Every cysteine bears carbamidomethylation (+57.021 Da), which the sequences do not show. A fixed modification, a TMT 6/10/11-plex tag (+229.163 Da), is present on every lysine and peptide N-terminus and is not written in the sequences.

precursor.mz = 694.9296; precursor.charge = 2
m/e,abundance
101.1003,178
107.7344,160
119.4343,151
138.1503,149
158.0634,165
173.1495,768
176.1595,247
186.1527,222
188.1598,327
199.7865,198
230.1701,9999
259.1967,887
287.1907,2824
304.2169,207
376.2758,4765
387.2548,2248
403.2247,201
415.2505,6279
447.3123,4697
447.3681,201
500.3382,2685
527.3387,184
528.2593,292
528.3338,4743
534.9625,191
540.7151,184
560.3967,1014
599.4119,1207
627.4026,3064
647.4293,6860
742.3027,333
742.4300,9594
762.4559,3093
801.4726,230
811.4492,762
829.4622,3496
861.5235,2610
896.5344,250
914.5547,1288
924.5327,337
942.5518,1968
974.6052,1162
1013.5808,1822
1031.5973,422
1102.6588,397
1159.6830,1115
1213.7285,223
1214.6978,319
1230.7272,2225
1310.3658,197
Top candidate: GQLVDSIAK
Reliability: 0.99
Precursor error: +0.4 ppm | Bonds covered: 8 of 8 | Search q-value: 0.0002 | Taxon: Homo sapiens
Explained peaks:
y1: 376.2758
y2: 447.3123
y3: 560.3967
y4: 647.4293
y5: 762.4559
y6: 861.5235
y7: 974.6052
y8: 1102.6588
b1: 287.1907
b2: 415.2505
b3: 528.3338
b4: 627.4026
b5: 742.4300
b6: 829.4622
b7: 942.5518
b8: 1013.5808
b6-H2O: 811.4492
b7-H2O: 924.5327
a1: 259.1967
a2: 387.2548
a3: 500.3382
a4: 599.4119
a7: 914.5547
tag ion: 230.1701

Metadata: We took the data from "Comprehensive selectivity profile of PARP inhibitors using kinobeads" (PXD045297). The biological source of the sample is Homo sapiens. Sample conditions: material: lysate mix of HEK293, K-562, HepG2 cells and placenta; method: kinobeads pull-down, TMT labelled. Proteins were proteolysed with trypsin.